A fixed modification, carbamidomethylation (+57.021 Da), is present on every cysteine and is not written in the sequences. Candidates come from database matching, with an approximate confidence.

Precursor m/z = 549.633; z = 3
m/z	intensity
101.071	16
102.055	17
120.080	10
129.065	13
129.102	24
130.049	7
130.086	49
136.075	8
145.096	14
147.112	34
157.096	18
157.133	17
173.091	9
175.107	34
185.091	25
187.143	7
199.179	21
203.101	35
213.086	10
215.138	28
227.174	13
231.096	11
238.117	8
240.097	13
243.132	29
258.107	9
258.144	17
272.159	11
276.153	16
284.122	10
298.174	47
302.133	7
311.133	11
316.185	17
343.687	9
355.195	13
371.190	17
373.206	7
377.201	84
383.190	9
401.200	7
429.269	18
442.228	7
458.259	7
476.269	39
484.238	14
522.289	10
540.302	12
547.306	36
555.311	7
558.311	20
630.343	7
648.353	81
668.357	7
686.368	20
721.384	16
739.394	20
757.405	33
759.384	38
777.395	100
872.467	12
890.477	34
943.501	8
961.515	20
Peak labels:
* 147.112 = y1
* 276.153 = y2
* 377.201 = y3
* 476.269 = y4
* 547.306 = y5
* 648.353 = y6
* 777.395 = y7
* 890.477 = y8
* 961.515 = y9
* 203.101 = b2
* 316.185 = b3
* 429.269 = b4
* 558.311 = b5
* 686.368 = b6
* 757.405 = b7
* 129.102 = y1-H2O
* 130.086 = y1-NH3
* 258.144 = y2-H2O
* 458.259 = y4-H2O
* 630.343 = y6-H2O
* 759.384 = y7-H2O
* 872.467 = y8-H2O
* 943.501 = y9-H2O
* 185.091 = b2-H2O
* 298.174 = b3-H2O
* 540.302 = b5-H2O
* 668.357 = b6-H2O
* 739.394 = b7-H2O
* 175.107 = a2
* 145.096 = int TA-CO
* 173.091 = int TA
* 187.143 = int TL-CO
* 199.179 = int LL-CO
* 213.086 = int ET-H2O
* 215.138 = int TL
* 227.174 = int LL
* 231.096 = int ET
* 240.097 = int EQ-H2O
* 243.132 = int LE
* 258.107 = int EQ
* 272.159 = int TAV
* 284.122 = int ETA-H2O
* 302.133 = int ETA
* 371.190 = int LEQ
* 373.206 = int TAVT
* 401.200 = int ETAV
* 442.228 = int LEQA
* 101.071 = imm(Q)
* 102.055 = imm(E)
Top candidate: TTLLEQALETAVTEK - almost certain
Formula: C71H123N17O27; Calculated mass: 1645.8774 Da; Intensity explained: 87%; Bonds covered: 13 of 14; Observed mass: 1645.877 Da; Order not shown by the fragments: none

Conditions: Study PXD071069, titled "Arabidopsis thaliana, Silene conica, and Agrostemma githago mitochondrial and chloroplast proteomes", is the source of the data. The study asks how loss of mitochondrial tRNA and ribosomal protein genes has reshaped the mitochondrial translation machinery, by comparing proteomes of purified mitochondria, purified chloroplasts and total leaf tissue across flowering plants with different mitochondrial gene content. Two biological replicates were taken per species and sample type. This subset holds the Arabidopsis thaliana purified chloroplast replicates. The sample: organism: Arabidopsis thaliana; strain: Col-0; material: purified chloroplasts from rosette leaves; time: about 9 weeks after sowing; medium: potting mix, short day (10 h light); extract: PreOmics iST lysis, S-trap tryptic digest. Digest: trypsin. MS instrument: Q Exactive HF | fragmentation: HCD.